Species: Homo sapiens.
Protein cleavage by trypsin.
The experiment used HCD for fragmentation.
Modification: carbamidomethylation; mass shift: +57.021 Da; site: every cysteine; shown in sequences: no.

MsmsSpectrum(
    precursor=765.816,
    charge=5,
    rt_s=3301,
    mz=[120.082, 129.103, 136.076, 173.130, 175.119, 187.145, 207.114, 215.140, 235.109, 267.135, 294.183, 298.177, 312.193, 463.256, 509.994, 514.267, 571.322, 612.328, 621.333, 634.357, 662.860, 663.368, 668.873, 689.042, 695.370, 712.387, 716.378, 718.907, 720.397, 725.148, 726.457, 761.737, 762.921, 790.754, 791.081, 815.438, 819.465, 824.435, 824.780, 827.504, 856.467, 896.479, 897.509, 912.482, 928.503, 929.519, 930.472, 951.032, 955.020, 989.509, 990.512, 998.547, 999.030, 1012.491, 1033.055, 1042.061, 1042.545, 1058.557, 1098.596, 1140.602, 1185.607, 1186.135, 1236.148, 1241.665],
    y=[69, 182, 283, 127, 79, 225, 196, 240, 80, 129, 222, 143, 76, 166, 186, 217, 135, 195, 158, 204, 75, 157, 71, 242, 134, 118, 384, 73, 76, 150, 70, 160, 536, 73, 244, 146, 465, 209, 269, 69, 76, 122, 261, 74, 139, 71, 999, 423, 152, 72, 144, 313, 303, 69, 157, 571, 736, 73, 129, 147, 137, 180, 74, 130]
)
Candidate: YRIPADVDPLTITSSLSSDGVLTVNGPRKQVSGPER (confidence 99%)
Modifications: none
Formula: C165H274N48O56
Calculated monoisotopic mass: 3824.0068 Da
Matched intensity: 56%
Precursor neutral mass: 3824.044 Da
Stretches of unproven order: Y1-D6, G20-V21, N25-E35
Peak identities: 930.472 is b8+, 1042.061 is y20++, 762.921 is y14++, 819.465 is y15++, 716.378 is b6+, 998.547 is y19++, 136.076 is immonium Y, 897.509 is y17++, 215.140 is LT internal, 187.145 is LT-CO internal, 294.183 is PLT-H2O internal, 514.267 is b9++, 824.435 is y24+++, 612.328 is b11-H2O++, 761.737 is y22+++, 621.333 is b11++, 1033.055 is y20-H2O++, 955.020 is y18++, 1140.602 is b10+, 815.438 is b7+, 1185.607 is y23++, 1241.665 is b11+, 1098.596 is y21++, 712.387 is y13++, 175.119 is y1+, 312.193 is PLT internal, 662.860 is y12++, 1236.148 is y24++, 790.754 is y23+++, 668.873 is b12-H2O++